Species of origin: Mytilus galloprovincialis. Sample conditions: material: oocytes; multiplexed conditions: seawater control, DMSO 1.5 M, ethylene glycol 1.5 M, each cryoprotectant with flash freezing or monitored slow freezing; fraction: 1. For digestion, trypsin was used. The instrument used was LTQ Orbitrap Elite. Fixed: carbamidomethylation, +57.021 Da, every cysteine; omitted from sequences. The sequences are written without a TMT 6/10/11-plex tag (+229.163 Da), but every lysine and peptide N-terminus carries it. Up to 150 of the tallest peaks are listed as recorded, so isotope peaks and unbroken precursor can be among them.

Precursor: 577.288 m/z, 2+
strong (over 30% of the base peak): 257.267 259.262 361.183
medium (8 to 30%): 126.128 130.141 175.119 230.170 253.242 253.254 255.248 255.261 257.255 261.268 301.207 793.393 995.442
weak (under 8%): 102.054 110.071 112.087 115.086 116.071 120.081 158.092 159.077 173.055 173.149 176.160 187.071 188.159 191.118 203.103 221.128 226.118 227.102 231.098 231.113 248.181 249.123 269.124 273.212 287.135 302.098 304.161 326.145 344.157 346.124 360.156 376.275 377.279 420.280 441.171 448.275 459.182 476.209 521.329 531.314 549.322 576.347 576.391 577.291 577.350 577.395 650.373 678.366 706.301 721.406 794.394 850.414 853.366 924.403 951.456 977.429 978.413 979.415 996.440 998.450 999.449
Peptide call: AFTEDGER (confidence 0.99)
Theoretical neutral mass: 1152.5614 Da
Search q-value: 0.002
Precursor neutral mass: 1152.561 Da
Termini: one end was not made by the enzyme
Fragment annotation: 102.05 = immonium E | 112.09 = immonium R-NH3 | 120.08 = immonium F | 126.13 = reporter | 130.14 = reporter | 158.09 = y1-NH3 | 175.12 = y1 | 230.17 = whole tag | 273.21 = a1 | 287.14 = y2-NH3 | 301.21 = b1 | 302.10 = internal EDG | 304.16 = y2 | 344.16 = y3-NH3 | 346.12 = internal TED | 361.18 = y3 | 420.28 = a2 | 448.28 = b2 | 459.18 = y4-NH3 | 476.21 = y4 | 521.33 = a3 | 531.31 = b3-H2O | 549.32 = b3 | 577.29 = parent²⁺ | 650.37 = a4 | 678.37 = b4 | 706.30 = y6 | 793.39 = b5 | 794.39 = b5 13C | 850.41 = b6 | 853.37 = y7